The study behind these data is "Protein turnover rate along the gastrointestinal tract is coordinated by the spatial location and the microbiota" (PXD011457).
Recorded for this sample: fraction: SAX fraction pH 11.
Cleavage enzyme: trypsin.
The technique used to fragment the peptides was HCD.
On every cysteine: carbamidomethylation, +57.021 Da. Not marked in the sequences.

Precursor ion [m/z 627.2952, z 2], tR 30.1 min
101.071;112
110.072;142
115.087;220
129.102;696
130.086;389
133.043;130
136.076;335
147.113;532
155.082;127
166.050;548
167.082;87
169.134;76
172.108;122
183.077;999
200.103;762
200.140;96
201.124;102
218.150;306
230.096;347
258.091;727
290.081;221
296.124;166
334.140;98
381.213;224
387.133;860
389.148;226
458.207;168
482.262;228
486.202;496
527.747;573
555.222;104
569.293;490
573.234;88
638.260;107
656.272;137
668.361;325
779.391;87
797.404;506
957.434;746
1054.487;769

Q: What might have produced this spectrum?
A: {"AQPCEVSTYAK": "high, 99%"}

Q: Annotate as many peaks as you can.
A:
* 101.071 = Imm-Q
* 129.102 = y1-H2O
* 130.086 = y1-NH3
* 133.043 = Imm-C(cam)
* 136.076 = Imm-Y
* 147.113 = y1
* 172.108 = a2
* 183.077 = b2-NH3
* 200.103 = b2
* 200.140 = y2-H2O
* 201.124 = y2-NH3
* 218.150 = y2
* 230.096 = int PC-CO
* 258.091 = int PC
* 290.081 = int CE
* 381.213 = y3
* 387.133 = int PCE
* 389.148 = int CEV
* 482.262 = y4
* 486.202 = int PCEV
* 527.747 = y9++
* 569.293 = y5
* 573.234 = int PCEVS
* 668.361 = y6
* 779.391 = y7-H2O
* 797.404 = y7
* 957.434 = y8
* 1054.487 = y9

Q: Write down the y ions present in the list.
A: y1, y2, y3, y4, y5, y6, y7, y8 and y9.

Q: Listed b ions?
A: b2.

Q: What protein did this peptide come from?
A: Diacylglycerol kinase alpha (Dgka, O88673), residues 251 to 261.